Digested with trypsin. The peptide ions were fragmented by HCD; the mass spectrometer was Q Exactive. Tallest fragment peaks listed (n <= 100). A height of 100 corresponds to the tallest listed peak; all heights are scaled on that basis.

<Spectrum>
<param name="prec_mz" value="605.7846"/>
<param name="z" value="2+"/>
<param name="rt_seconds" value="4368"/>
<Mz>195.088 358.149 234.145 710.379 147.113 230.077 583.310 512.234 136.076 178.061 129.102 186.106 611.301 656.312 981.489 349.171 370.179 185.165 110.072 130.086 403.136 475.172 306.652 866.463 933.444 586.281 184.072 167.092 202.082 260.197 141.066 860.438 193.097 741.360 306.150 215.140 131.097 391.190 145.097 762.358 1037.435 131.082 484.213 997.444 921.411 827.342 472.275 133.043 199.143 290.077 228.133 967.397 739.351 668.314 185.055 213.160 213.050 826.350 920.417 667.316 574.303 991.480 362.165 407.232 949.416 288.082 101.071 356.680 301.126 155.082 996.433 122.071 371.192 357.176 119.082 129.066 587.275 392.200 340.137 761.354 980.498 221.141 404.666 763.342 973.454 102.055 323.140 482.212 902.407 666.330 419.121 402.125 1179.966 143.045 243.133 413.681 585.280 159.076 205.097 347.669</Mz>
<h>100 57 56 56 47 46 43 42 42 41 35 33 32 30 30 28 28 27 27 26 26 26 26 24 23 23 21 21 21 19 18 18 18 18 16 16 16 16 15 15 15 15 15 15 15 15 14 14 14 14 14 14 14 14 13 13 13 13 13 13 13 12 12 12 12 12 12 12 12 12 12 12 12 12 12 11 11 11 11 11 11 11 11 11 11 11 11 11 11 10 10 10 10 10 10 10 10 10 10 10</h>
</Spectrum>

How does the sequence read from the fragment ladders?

With m/z 605.7846 and charge 2+, the precursor has a neutral mass of 1209.555 Da.

y fragments, read from the C-terminus, starting with one water and one proton (19.018):
y1 147.113: +128.095 = K
y2 234.145: +87.032 = S
y3 349.171: +115.026 = D
y4 512.234: +163.063 = Y
y5 611.301: +99.067 = V
y 866.463: +255.162 = a gap (could be R + V, in either order)
y 981.489: +115.026 = D
Subtracting the last y ion from MH+: 229.07 = a gap (could be D + N, in either order)

b series | from N-terminus | start H+ (1.007):
b2 230.077: +229.070 = a gap (could be D + N, in either order)
b4 402.125: +172.048 = a gap (could be D + G, in either order)

Between the cleavages of b 402.125 and y 866.463, by the precursor mass: 57.02 = G
Between the cleavages of b 402.125 and y 611.301, by the precursor mass: 198.14 = a gap consistent with V + V

So far the sequence reads {229.070}DG{198.14}VYDSK, with masses in place of the unread parts.

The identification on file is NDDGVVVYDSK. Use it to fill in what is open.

229.070: ND, 229.070 by calculation
198.14: VV, 198.137 by calculation
Its calculated mass is 1209.551 Da, and the precursor gives 1209.555.

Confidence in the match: near certain, 99%
Peak identities: 234.145 -> y2 | 147.113 -> y1 | 230.077 -> b2 | 512.234 -> y4 | 136.076 -> immonium Y | 129.102 -> y1-H2O | 611.301 -> y5 | 981.489 -> y9 | 349.171 -> y3 | 130.086 -> y1-NH3 | 866.463 -> y8 | 202.082 -> a2 | 213.050 -> b2-NH3 | 288.082 -> internal DDG | 371.192 -> internal DGVV | 402.125 -> b4
Probably co-isolated: GHYLNATAGTC[Carbamidomethyl]EEM[Oxidation]IK, 3+, precursor 604.27. Ions: 195.088 -> b2 | 260.197 -> y2 | 358.149 -> b3 | 407.232 -> y3 | 585.280 -> b5 | 656.312 -> b6